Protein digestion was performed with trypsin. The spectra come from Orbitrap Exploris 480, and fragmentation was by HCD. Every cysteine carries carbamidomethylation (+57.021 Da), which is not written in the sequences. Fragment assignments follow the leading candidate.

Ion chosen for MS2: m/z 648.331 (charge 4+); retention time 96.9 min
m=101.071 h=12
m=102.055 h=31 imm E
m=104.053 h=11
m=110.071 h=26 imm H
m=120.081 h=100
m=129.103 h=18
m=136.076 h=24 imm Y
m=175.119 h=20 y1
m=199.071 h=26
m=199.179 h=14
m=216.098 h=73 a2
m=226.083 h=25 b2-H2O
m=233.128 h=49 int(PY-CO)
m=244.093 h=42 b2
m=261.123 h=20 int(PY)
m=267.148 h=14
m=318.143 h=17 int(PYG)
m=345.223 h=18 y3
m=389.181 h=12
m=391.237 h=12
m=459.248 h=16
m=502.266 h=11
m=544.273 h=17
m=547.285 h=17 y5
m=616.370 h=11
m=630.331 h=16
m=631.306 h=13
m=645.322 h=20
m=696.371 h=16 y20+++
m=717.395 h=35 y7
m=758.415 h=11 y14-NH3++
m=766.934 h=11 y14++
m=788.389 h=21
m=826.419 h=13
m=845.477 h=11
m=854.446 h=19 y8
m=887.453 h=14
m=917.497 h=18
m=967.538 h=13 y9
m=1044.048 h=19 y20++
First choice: NEPYGPEDGVTHTLILHGLSN[Deamidated]GLR
How sure: good, 90%
Molecular formula: C113H176N32O38
Calculated monoisotopic mass: 2589.2823 Da
Explained intensity: 55%
Bonds covered: 9 of 23
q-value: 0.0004
Residues the ladder does not order: N1-E2, P3-Y4, G5-V10, T11-I15, G18-L19, S20-N21, G22-L23